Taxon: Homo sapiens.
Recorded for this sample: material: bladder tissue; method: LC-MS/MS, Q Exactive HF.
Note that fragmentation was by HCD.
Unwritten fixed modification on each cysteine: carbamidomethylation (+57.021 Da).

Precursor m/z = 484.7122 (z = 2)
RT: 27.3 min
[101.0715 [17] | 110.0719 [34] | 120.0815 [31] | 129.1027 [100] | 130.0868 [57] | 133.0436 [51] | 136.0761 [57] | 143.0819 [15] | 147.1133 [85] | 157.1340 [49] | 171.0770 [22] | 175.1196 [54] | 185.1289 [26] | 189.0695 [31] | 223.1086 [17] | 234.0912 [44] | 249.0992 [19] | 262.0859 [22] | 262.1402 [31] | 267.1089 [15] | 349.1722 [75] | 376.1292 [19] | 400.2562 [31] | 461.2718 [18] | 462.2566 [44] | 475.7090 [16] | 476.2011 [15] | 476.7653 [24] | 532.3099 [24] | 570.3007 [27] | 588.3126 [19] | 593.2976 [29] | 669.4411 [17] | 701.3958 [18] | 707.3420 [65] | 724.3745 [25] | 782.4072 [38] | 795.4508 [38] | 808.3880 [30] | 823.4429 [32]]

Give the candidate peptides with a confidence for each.
CTNMLSDK (0.99)

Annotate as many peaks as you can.
y1-H2O 129.10, y1-NH3 130.09, a1 133.04, y1 147.11, a2 234.09, b2 262.09, y2 262.14, y3 349.17, b3 376.13, y4 462.26, p-H2O++ 475.71, p-NH3++ 476.20, y5 593.30, y6 707.34, y7 808.39

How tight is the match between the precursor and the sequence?
Referenced to the computed m/z of 484.7124, the error is -0.5 ppm.

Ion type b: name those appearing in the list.
b2 and b3.

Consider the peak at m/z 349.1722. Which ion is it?
m/z 349.1722, ion y3, the last 3 residues (SDK), charge 1+.